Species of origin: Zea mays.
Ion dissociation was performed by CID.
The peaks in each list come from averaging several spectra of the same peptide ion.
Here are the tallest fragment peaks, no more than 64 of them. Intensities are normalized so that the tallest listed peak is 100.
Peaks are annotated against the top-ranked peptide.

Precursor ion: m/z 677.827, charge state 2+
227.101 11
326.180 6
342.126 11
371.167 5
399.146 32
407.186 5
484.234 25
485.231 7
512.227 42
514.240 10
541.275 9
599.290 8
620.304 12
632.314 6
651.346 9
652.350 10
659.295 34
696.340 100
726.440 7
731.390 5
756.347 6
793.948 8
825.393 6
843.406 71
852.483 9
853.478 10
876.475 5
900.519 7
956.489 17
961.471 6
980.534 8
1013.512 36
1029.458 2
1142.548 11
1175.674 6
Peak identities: 227.101 PE internal; 326.180 y(3)+; 342.126 b(3)+; 371.167 PC[Carbamidomethyl]I internal; 399.146 b(4)+; 484.234 a(5)+; 485.231 a(5)+ iso1; 512.227 b(5)+; 541.275 PC[Carbamidomethyl]ILG internal; 599.290 y(5)+; 620.304 y(11)++; 659.295 b(6)+; 696.340 y(6)+; 756.347 b(7)+; 843.406 y(7)+; 956.489 y(8)+; 1013.512 y(9)+; 1029.458 b(9)+; 1142.548 b(10)+
Suggested sequence: DPEGLFPC[Carbamidomethyl]ILGH
Confidence in the match: 99%
Modifications: carbamidomethylation on C8 | Elemental formula: C61H91N15O18S | Intensity explained: 79% | Protein: Alcohol dehydrogenase class-3 (FDH, P93629)